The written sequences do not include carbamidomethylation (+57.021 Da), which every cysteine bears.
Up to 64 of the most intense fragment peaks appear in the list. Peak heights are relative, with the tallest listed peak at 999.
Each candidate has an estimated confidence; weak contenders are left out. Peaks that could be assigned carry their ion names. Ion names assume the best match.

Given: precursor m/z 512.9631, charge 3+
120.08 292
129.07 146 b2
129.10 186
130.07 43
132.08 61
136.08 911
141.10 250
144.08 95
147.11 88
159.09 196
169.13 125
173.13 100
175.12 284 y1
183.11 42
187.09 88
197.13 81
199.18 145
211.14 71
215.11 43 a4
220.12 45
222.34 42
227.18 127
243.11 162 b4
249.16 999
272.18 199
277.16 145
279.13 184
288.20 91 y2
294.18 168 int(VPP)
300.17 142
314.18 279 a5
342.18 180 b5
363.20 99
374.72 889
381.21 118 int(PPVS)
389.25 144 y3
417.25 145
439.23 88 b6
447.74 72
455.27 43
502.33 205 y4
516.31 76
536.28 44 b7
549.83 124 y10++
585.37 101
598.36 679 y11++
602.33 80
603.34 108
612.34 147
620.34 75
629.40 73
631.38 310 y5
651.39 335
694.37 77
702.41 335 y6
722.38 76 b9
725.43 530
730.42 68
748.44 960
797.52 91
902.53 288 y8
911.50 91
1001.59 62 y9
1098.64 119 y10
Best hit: GAGGVPPVSLAEITLR, probability 99%
Calculated monoisotopic mass: 1535.8671 Da
Intensity explained: 31%
Backbone bonds with an ion: 13 of 15
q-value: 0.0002
Source protein: Pathogenesis-related protein 5-like (PSYICH_LOCUS6221, A0A9P0CP84)
Organism: Psylliodes chrysocephalus
Precursor neutral mass: 1535.867 Da

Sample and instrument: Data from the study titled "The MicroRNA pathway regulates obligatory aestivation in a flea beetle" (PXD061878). The specimen is from Psylliodes chrysocephalus. Recorded for this sample: material: whole body, adult females (pool of 4). Digestion was done with trypsin. Data were collected with HCD fragmentation on Q Exactive.